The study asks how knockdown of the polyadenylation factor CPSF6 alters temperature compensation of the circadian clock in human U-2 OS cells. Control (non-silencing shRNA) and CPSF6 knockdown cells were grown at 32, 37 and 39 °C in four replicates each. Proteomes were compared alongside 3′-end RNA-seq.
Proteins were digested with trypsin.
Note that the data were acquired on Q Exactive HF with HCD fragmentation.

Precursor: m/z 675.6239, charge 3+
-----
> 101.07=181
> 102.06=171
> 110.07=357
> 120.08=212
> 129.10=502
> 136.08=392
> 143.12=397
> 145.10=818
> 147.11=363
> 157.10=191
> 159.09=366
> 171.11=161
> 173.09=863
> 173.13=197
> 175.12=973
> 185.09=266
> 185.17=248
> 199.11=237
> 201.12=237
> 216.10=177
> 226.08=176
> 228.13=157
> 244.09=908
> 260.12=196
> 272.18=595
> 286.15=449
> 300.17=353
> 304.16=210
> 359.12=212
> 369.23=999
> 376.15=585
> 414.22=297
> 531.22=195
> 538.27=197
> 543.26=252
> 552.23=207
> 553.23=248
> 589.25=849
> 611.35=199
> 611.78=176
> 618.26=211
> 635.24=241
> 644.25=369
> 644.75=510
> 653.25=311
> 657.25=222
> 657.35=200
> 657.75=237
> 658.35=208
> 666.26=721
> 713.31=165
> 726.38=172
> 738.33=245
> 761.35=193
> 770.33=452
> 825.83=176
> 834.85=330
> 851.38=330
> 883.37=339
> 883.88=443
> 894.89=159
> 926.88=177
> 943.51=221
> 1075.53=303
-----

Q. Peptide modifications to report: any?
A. Modified: yes (oxidation on M9).

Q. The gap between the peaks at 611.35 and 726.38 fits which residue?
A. The separation is 115.03, consistent with aspartate (D) at residue mass 115.03.

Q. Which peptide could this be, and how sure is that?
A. TASPEDSDM[Oxidation]PDHDLEPPR
Certainty: near certain

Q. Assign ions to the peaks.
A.
- imm E, 102.06
- imm H, 110.07
- a2, 145.10
- b2, 173.09
- y1, 175.12
- b3, 260.12
- y3, 369.23
- y9(2+), 538.27
- y15(3+), 589.25
- y5, 611.35
- y10(2+), 611.78
- y16(3+), 618.26
- y6, 726.38
- y13-CH4SO(2+), 738.33
- y13(2+), 770.33
- y14-H2O(2+), 825.83
- y14(2+), 834.85
- y15-CH4SO(2+), 851.38
- y15(2+), 883.37
- y15(2+) 13C, 883.88
- y16-CH4SO(2+), 894.89
- y16(2+), 926.88
- y9, 1075.53